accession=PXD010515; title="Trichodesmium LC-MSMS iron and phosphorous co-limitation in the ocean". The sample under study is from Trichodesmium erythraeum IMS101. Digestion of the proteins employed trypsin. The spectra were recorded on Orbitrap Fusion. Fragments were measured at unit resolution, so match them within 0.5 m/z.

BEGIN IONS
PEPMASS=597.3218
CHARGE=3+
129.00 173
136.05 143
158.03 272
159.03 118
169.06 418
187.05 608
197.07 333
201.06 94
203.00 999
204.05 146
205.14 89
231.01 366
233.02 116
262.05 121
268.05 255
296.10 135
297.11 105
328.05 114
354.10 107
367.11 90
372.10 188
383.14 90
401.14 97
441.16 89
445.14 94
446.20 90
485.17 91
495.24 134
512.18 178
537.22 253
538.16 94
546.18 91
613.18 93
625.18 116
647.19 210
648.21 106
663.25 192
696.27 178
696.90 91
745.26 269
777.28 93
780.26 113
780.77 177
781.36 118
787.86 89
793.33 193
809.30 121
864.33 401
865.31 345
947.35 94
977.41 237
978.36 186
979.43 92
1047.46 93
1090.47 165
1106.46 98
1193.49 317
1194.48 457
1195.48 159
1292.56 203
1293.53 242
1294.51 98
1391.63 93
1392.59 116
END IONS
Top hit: MVAPVVSEIAQQFKDK
Confidence in the match: firm
Chemical formula: C80H132N20O24S; Error: -0.5 ppm; Share of listed intensity explained: 40%; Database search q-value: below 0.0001; Protein: Thioredoxin (Tery_3311, Q10ZA9); Location: 46-61; Taxon: Trichodesmium erythraeum; Order not shown by the fragments: M1-V2, F13-K14, D15-K16
Explained peaks:
y1-H2O: 129.00
a2: 203.00
b2: 231.01
y2: 262.05
y3-H2O: 372.10
y4: 537.22
y4 isotope: 538.16
y11++ or y5-H2O: 647.19
y12++: 696.27
y13++: 745.26
y14++: 780.77
y6: 793.33
y7: 864.33
y8: 977.41
y8 isotope: 978.36
y9: 1106.46
y10: 1193.49
y11: 1292.56
y12: 1391.63